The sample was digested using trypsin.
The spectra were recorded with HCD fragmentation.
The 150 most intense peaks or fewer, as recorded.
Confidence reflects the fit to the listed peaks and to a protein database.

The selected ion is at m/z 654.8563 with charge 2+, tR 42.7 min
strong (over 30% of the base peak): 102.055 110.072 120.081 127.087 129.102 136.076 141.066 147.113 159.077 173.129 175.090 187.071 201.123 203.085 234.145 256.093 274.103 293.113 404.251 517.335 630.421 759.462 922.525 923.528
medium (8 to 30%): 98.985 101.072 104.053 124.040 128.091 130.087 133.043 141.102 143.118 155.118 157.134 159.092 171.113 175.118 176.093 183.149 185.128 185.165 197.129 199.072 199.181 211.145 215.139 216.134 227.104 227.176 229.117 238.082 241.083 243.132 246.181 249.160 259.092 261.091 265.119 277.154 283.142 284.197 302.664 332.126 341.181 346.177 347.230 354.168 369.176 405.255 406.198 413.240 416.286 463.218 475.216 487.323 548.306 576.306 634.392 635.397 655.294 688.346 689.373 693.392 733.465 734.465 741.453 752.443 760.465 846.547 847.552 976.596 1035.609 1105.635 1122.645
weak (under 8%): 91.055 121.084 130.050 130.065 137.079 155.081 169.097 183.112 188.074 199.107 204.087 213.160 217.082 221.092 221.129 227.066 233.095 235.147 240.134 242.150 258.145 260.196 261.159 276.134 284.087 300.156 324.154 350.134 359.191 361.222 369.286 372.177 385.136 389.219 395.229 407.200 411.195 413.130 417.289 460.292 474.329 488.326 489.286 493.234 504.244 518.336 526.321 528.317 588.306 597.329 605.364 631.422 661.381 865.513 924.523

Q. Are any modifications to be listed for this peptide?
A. No modifications to list.

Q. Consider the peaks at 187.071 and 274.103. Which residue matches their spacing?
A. Difference 87.032, in line with serine (S) (residue mass 87.032).

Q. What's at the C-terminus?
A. Lysine [K].

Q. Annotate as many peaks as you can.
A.
147.113,y1+
234.145,y2+
347.230,y3+
404.251,y4+
517.335,y5+
630.421,y6+
759.462,y7+
922.525,y8+
1035.609,y9+
1122.645,y10+
187.071,b2+
274.103,b3+
129.102,y1-H2O+
130.087,y1-NH3+
216.134,y2-H2O+
741.453,y7-H2O+
256.093,b3-H2O+
369.176,b4-H2O+
159.077,a2+
143.118,int LG-CO
171.113,int LG
173.129,int SL-CO
183.112,int SL-H2O
199.072,int ES-H2O
199.181,int LL-CO
201.123,int SL
215.139,int EL-CO
217.082,int ES
227.176,int LL
240.134,int GIS-H2O
243.132,int EL
249.160,int LY-CO
258.145,int GIS
265.119,int YE-CO
277.154,int LY
284.197,int LLG
293.113,int YE
406.198,int LYE
413.240,int ELLG
102.055,E immonium
136.076,Y immonium
137.079,Y immonium isotope
188.074,b2+ isotope
235.147,y2+ isotope
405.255,y4+ isotope
407.200,int LYE isotope
518.336,y5+ isotope
631.422,y6+ isotope
760.465,y7+ isotope
923.528,y8+ isotope

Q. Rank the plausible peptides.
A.
#1 GESLYELLGISK [99%]
Another precursor seems to contribute: AMEELVFAGLVK (2+, m/z 653.86): b2+ 203.085, y2+ 246.181, b3+ 332.126, y4+ 416.286, y5+ 487.323, y6+ 634.392, y7+ 733.465, y8+ 846.547